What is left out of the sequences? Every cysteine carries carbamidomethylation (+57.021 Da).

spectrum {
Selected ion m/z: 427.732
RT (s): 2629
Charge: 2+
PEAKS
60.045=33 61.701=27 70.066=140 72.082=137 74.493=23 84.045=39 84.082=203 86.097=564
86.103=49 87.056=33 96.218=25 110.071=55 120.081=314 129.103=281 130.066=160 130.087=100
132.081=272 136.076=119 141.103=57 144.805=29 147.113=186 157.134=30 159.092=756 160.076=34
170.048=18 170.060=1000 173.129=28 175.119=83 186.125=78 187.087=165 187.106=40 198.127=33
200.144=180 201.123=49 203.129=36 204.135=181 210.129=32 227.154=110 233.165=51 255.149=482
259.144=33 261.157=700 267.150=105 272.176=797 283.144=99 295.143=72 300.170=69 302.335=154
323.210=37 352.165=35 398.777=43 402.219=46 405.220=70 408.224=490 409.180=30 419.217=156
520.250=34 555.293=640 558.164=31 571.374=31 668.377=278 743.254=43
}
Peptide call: WIFFGGK
Chance of being right: 99%
Alternatives: nothing close
Modified residues: none
Bonds covered: 6 of 6
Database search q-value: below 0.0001
Stretches of unproven order: none
Assigned peaks:
84.082 immonium K-NH3
86.097 immonium L/I
120.081 immonium F
129.103 y1-H2O+
130.087 y1-NH3+
147.113 y1+
159.092 immonium W
186.125 y2-H2O+
187.106 y2-NH3+
204.135 y2+
261.157 y3+
267.150 int(FF-CO)
272.176 a2+
295.143 int(FF)
300.170 b2+
352.165 int(FFG)
408.224 y4+
419.217 parent-NH3++
555.293 y5+
668.377 y6+

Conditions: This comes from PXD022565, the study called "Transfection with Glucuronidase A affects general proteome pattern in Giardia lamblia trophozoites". organism=Giardia duodenalis assemblage B. Sample details: strain: WBC6; material: trophozoites; genotype: wild type (untransfected); medium: modified TYI-S-33. The proteins were cleaved with trypsin. Which instrument and fragmentation? Q Exactive HF and HCD.